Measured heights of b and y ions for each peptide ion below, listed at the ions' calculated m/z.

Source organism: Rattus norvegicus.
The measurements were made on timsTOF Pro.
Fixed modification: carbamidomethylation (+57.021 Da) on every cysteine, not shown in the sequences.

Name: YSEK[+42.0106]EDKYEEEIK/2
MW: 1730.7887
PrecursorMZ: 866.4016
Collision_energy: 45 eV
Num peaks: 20
260.1969 632 y2
380.1452 798 b3
389.2395 513 y3
518.2820 660 y4
550.2507 632 b4
647.3246 999 y5
679.2933 871 b5
794.3203 394 b6
810.3880 229 y6
922.4153 770 b7
938.4829 706 y7
1053.5099 623 y8
1085.4786 348 b8
1182.5525 367 y9
1214.5211 412 b9
1343.5637 284 b10
1352.6580 220 y10
1472.6063 293 b11
1481.7006 760 y11
1585.6904 238 b12

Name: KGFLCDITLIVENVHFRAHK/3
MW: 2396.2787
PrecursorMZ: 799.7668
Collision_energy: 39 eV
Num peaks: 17
504.7780 386 y8 2+
524.7784 528 b9 2+
569.2993 410 y9 2+
581.3204 999 b10 2+
618.8334 721 y10 2+
630.8547 533 b11 2+
675.3755 405 y11 2+
695.3760 141 b12 2+
731.9175 420 y12 2+
1008.5486 254 y8
1033.0542 254 y17 2+
1048.5496 655 b9
1137.5912 306 y9
1161.6337 325 b10
1236.6597 99 y10
1260.7020 94 b11
1349.7437 170 y11

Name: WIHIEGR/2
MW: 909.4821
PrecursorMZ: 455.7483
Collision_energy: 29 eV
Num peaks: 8
232.1404 235 y2
300.1707 85 b2
361.1830 401 y3
437.2296 18 b3
474.2671 444 y4
550.3137 85 b4
611.3260 999 y5
724.4100 156 y6

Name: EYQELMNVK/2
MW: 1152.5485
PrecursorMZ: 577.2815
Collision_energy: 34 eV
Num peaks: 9
246.1812 574 y2
293.1132 574 b2
360.2242 631 y3
491.2646 588 y4
604.3487 638 y5
733.3913 999 y6
861.4499 404 y7
1007.4503 340 b8
1024.5132 64 y8

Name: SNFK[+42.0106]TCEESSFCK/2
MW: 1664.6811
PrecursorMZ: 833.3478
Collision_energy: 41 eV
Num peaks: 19
202.0822 364 b2
307.1435 230 y2
349.1506 296 b3
454.2119 405 y3
519.2562 999 b4
541.2439 240 y4
620.3038 395 b5
628.2759 464 y5
757.3185 143 y6
780.3345 199 b6
886.3611 193 y7
909.3771 78 b7
1038.4197 137 b8
1046.3917 171 y8
1125.4517 174 b9
1147.4395 212 y9
1317.5449 152 y10
1359.5521 62 b11
1464.6134 121 y11

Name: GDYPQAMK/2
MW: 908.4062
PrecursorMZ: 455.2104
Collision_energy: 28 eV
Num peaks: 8
278.1533 112 y2
336.1190 166 b3
349.1904 179 y3
433.1718 249 b4
477.2490 193 y4
574.3018 999 y5
737.3651 233 y6
763.3080 87 b7